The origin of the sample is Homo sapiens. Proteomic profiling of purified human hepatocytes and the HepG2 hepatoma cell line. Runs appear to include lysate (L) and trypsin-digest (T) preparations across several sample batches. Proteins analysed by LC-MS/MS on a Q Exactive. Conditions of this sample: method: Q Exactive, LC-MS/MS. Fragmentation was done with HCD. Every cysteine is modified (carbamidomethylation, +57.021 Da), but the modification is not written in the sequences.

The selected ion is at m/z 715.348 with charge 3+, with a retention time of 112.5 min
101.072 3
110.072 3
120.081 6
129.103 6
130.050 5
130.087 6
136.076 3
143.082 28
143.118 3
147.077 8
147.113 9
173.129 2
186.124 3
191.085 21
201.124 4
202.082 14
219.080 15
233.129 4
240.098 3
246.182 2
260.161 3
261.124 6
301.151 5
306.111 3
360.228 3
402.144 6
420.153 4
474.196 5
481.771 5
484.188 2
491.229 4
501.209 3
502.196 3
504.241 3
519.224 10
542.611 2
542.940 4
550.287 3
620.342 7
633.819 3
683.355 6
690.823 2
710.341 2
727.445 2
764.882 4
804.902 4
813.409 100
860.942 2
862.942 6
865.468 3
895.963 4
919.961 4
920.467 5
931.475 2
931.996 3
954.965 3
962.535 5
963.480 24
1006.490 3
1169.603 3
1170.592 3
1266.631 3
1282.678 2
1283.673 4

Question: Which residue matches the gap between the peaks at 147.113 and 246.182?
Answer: A difference of 99.069 is observed; it matches valine (V), residue mass 99.068.

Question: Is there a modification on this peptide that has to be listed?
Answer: Modifications to report: none.

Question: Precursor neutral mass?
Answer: 2143.022 Da; that is (m/z − 1.00728) times 3.

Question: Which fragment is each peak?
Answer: {"y1": 147.113, "y2": 246.182, "y4": 360.228, "y6": 620.342, "y12": 1266.631, "y12²⁺": 633.819, "y13²⁺": 683.355, "y14²⁺": 764.882, "y15²⁺": 813.409, "y16²⁺": 862.942, "y17²⁺": 919.961, "y18²⁺": 963.480, "b2": 219.080, "b3": 306.111, "b4": 420.153, "b5": 519.224, "y1-H2O": 129.103, "y1-NH3": 130.087, "y15-NH3²⁺": 804.902, "y18-NH3²⁺": 954.965, "b4-H2O": 402.144, "b5-H2O": 501.209, "b5-NH3": 502.196, "a2": 191.085, "a5": 491.229, "int. SN": 202.082, "int. PY-CO": 233.129, "int. PY": 261.124, "int. SNV": 301.151, "imm. Y": 136.076, "y17²⁺ 13C": 920.467}

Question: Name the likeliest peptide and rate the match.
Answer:
* SMSNVPYVMNRGSTPYGGVK [99%]

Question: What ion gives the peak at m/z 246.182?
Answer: At m/z 246.182 the ion is y2, which denotes the last 2 residues (VK), charge 1+.

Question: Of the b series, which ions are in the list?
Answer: b2, b3, b4 and b5.

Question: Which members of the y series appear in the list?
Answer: y1, y2, y4, y6, y12, y13, y14, y15, y16, y17 and y18.

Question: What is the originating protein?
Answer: Acetyl-CoA acetyltransferase, mitochondrial (ACAT1, P24752), residues 155 to 174.